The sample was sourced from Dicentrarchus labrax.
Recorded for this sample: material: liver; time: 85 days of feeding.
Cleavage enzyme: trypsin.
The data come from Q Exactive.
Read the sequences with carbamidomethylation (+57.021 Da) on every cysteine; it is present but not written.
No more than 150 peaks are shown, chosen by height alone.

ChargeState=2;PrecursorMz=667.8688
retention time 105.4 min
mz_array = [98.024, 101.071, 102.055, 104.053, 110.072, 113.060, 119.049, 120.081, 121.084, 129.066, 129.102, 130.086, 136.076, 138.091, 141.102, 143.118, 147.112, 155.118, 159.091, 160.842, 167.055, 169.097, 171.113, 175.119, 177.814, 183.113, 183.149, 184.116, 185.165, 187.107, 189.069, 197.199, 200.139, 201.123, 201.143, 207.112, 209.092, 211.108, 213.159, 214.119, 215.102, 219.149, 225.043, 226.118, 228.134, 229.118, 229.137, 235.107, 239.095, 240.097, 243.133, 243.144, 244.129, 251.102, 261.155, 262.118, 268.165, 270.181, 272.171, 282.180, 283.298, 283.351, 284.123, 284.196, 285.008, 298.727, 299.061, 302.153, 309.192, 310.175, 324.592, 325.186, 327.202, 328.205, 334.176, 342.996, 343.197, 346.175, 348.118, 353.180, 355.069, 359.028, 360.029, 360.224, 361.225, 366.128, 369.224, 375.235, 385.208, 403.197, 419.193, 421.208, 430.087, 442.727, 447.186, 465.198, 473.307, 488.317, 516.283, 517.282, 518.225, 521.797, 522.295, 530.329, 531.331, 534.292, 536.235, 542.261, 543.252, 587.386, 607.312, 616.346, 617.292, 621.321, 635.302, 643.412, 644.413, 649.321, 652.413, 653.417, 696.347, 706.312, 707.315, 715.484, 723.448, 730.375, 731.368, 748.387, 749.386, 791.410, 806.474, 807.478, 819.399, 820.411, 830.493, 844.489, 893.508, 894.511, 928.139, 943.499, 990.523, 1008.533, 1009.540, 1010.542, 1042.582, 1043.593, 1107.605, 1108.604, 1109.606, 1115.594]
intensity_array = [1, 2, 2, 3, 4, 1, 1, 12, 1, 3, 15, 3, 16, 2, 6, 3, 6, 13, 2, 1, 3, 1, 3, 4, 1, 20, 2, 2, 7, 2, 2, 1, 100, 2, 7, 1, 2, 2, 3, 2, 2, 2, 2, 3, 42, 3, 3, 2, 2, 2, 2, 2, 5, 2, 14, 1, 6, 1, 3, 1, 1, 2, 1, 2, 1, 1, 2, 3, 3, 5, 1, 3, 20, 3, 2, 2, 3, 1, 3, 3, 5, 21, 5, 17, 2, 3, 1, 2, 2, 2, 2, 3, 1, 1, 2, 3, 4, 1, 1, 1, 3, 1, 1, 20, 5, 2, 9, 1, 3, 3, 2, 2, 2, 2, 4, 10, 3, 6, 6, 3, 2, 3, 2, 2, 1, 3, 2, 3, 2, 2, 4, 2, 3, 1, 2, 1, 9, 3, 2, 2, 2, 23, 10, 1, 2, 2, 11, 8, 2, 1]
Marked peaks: 147.112 is y1, 261.155 is y2, 360.224 is y3, 473.307 is y4, 530.329 is y5, 643.412 is y6, 806.474 is y7, 893.508 is y8, 1008.533 is y9, 1107.605 is y10, 228.134 is b2, 327.202 is b3, 129.102 is y1-H2O, 130.086 is y1-NH3, 243.144 is y2-H2O, 244.129 is y2-NH3, 343.197 is y3-NH3, 990.523 is y9-H2O, 211.108 is b2-NH3, 309.192 is b3-H2O, 310.175 is b3-NH3, 200.139 is a2, 143.118 is int(IG-CO), 171.113 is int(IG), 185.165 is int(LV-CO), 187.107 is int(VD-CO), 213.159 is int(LV), 214.119 is int(VN), 215.102 is int(VD), 251.102 is int(SY), 270.181 is int(GIV), 284.196 is int(IGI), 334.176 is int(YIG), 348.118 is int(DSY-H2O), 366.128 is int(DSY), 421.208 is int(SYIG), 465.198 is int(VDSY), 136.076 is immonium Y, 201.143 is a2 iso1, 229.137 is b2 iso1, 328.205 is b3 iso1, 361.225 is y3 iso1, 531.331 is y5 iso1, 644.413 is y6 iso1, 807.478 is y7 iso1, 894.511 is y8 iso1, 1009.540 is y9 iso1, 1010.542 is y9 iso2, 1108.604 is y10 iso1, 1109.606 is y10 iso2
Sequence: NLVDSYIGIVNK
Probability correct: 99%
Modifications: none
Chemical formula: C60H99N15O19
Calculated mass: 1333.7242 Da
Precursor mass error: -0.8 ppm
Share of listed intensity explained: 60%
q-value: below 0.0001
Observed mass: 1333.723 Da